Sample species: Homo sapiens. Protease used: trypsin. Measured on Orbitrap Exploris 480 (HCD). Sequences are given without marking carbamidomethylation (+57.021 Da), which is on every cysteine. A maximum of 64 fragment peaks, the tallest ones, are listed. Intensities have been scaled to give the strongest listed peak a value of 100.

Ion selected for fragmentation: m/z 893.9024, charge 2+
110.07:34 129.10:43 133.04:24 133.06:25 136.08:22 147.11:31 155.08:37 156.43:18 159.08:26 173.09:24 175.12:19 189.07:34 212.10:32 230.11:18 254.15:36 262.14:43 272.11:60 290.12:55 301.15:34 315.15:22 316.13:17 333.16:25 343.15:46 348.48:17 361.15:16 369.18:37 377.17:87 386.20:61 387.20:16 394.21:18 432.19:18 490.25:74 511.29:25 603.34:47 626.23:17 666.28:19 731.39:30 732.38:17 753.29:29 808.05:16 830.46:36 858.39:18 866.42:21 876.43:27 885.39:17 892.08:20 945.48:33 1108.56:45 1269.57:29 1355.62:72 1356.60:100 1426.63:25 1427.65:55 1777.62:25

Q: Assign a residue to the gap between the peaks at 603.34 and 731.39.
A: The spacing comes out at 128.05. That corresponds to glutamine (Q), residue mass 128.06.

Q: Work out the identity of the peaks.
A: 147.11 is y1; 262.14 is y2; 377.17 is y3; 490.25 is y4; 603.34 is y5; 731.39 is y6; 830.46 is y7; 945.48 is y8; 1108.56 is y9; 1355.62 is y11; 1426.63 is y12; 189.07 is b2; 290.12 is b3; 361.15 is b4; 432.19 is b5; 129.10 is y1-H2O; 272.11 is b3-H2O; 343.15 is b4-H2O; 333.16 is a4; 885.39 is prec-NH3^2+; 155.08 is int TA-H2O; 159.08 is int GT; 173.09 is int TA; 212.10 is int GTA-H2O; 230.11 is int GTA; 301.15 is int GTAA; 133.04 is immonium C(cam); 136.08 is immonium Y

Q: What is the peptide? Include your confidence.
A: MGTAASCYDVQIIDDK
Reliability: confident
Also possible: none found

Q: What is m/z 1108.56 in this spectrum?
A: The peak at m/z 1108.56 belongs to y9, i.e. the last 9 residues (YDVQIIDDK), charge 1+.